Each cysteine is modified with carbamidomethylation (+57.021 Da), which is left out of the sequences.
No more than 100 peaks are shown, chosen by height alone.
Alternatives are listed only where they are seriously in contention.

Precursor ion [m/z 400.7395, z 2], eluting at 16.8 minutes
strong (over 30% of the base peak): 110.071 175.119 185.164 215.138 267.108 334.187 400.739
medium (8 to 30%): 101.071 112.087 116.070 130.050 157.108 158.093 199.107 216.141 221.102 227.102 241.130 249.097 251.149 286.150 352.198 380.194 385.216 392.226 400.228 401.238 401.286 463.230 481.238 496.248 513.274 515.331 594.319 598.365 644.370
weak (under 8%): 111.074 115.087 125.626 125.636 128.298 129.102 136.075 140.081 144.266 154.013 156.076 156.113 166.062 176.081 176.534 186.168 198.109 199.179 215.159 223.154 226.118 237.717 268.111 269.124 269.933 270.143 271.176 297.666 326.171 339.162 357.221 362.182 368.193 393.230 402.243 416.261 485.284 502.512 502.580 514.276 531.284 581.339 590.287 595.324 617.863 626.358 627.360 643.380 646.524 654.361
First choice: RLDIAGR
Assignment confidence: 0.55
Other possibilities: RLDGAIR (0.05)
The evidence is split between these peptides.
Precursor neutral mass: 799.464 Da
Identified fragments, assuming the first:
| m/z | ion |
|---|---|
| 175.119 | y1 |
| 400.739 | precursor 2+ |
| 392.226 | precursor-NH3 2+ |
| 112.087 | immonium R-NH3 |
| 158.093 | y1-NH3 |
| 644.370 | y6 |
| 513.274 | y5-H2O |
| 385.216 | b3 |
| 598.365 | a6 |
| 401.238 | precursor 2+ iso1 |
| 157.108 | y1-H2O |
| 286.150 | y3-NH3 |
| 357.221 | a3 |
| 368.193 | b3-NH3 |
| 531.284 | y5 |
| 416.261 | y4 |
| 626.358 | b6 |
| 514.276 | y5-H2O iso1 |

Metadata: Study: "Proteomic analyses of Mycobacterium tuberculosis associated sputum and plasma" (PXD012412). The study covers Mycobacterium tuberculosis and Homo sapiens. Sample conditions: extract: FASP tryptic digest. Proteolytic enzyme: trypsin. The instrument in this experiment was Q Exactive; ions were fragmented by HCD.